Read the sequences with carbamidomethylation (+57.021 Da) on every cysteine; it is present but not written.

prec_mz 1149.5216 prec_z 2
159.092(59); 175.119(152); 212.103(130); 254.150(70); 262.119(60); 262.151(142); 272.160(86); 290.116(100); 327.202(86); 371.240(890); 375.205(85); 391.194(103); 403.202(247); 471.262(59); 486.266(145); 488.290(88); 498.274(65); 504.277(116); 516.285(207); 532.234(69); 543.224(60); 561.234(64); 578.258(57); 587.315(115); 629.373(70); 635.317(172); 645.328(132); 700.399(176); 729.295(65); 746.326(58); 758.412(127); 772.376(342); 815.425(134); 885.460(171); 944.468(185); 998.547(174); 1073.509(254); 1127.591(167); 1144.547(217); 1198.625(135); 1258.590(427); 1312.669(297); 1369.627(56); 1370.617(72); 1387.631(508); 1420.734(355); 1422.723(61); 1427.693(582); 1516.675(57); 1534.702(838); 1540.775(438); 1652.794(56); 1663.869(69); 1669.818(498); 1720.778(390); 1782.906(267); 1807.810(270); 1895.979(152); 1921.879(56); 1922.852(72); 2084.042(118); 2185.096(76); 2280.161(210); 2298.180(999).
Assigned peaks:
m/z 175.119: y1
m/z 371.240: y3
m/z 486.266: y4
m/z 587.315: y5
m/z 700.399: y6
m/z 815.425: y7
m/z 944.468: y8
m/z 1073.509: y9
m/z 1144.547: y10
m/z 1258.590: y11
m/z 1387.631: y12
m/z 1534.702: y13
m/z 1720.778: y14
m/z 1807.810: y15
m/z 578.258: b6
m/z 1369.627: y12-18
m/z 1370.617: y12-17
m/z 212.103: b3-18
m/z 561.234: b6-17
m/z 746.326: b7-18
m/z 262.119: internal FN
m/z 159.092: imm. W
Leading candidate: ASAFNSWFENAEEDLTDPVR
Match confidence: 99%
Elemental formula: C101H144N26O36
Precursor error: +2.2 ppm
Explained intensity: 41%
Backbone bonds with an ion: 14 of 19
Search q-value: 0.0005
Protein match: EF-hand domain-containing protein (NEMVEDRAFT_v1g153193, A8DV03)
Taxon: Nematostella vectensis
Precursor neutral mass: 2297.029 Da

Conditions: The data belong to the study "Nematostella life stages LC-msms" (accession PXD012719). Species: Nematostella vectensis. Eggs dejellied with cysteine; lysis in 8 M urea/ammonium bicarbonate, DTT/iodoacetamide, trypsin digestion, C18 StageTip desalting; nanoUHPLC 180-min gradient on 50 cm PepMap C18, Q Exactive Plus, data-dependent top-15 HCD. Proteolysis: trypsin. Fragments with a clear isotope pattern were recalculated as singly charged ions.